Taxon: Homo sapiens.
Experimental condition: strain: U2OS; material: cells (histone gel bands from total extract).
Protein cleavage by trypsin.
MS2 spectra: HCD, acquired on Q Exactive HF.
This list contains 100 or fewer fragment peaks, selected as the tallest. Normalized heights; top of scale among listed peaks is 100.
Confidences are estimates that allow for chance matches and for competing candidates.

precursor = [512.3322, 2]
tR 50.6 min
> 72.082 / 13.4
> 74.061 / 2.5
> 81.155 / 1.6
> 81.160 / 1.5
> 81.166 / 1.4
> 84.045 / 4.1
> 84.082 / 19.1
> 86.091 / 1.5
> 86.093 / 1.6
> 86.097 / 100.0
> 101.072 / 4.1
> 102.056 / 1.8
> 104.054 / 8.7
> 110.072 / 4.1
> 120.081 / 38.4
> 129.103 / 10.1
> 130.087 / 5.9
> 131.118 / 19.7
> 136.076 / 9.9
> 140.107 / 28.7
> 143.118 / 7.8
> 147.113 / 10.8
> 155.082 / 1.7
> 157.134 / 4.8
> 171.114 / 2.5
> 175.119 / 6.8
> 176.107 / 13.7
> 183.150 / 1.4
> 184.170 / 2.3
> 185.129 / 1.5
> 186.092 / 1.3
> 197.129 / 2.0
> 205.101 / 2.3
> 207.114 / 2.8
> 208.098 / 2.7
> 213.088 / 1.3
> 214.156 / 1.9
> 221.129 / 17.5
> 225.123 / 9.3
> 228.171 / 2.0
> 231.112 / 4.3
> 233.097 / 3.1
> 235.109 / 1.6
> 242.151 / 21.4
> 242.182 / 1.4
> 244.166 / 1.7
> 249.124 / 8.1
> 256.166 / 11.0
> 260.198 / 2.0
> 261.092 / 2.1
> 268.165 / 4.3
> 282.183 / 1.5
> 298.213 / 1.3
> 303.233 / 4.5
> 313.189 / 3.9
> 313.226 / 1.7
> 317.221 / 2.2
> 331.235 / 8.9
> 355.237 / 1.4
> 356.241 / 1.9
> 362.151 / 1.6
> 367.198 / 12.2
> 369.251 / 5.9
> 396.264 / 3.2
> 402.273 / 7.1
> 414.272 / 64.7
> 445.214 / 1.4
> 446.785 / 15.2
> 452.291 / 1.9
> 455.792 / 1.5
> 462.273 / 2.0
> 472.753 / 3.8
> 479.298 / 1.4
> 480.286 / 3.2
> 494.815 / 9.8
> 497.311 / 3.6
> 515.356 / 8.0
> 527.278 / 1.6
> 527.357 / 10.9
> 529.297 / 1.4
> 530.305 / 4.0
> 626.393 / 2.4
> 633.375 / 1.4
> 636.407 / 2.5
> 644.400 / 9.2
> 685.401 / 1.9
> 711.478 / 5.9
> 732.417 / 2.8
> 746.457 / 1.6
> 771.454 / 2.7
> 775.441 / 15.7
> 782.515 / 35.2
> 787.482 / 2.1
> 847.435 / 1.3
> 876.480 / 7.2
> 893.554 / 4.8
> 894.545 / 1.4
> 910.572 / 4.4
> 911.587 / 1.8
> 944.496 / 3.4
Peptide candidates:
1. IQAK[Propionyl]IPGLK (probable, 90%)
Modified residues: propionylation on K4 | Elemental formula: C48H86N12O12 | Error: +1.0 ppm | Explained intensity: 51% | Cleavages seen: 8 of 8 | Source protein: Reticulon-4 (RTN4, Q9NQC3) | Species: Homo sapiens | Measured neutral mass: 1022.650 Da | Order taken from the database: none
Ion assignments: imm. Q-NH3 (84.05), imm. K-NH3 (84.08), imm. L/I (86.10), imm. Q (101.07), y1-H2O (129.10), y1-NH3 (130.09), int. GL-CO (143.12), y1 (147.11), int. PG (155.08), int. GL (171.11), a2 (214.16), b2-NH3 (225.12), int. AK[Propionyl]-CO (228.17), b2 (242.15), int. AK[Propionyl] (256.17), y2 (260.20), int. IPG (268.17), int. K[Propionyl]I (298.21), b3 (313.19), y3 (317.22), y6++ (356.24), int. AK[Propionyl]I (369.25), y4-H2O (396.26), y4 (414.27), int. K[Propionyl]IPG (452.29), y8++ (455.79), b4-H2O (479.30), b4-NH3 (480.29), b4 (497.31), y5 (527.36), y6 (711.48), b7-H2O (746.46), y7 (782.52), y8-NH3 (893.55), y8 (910.57)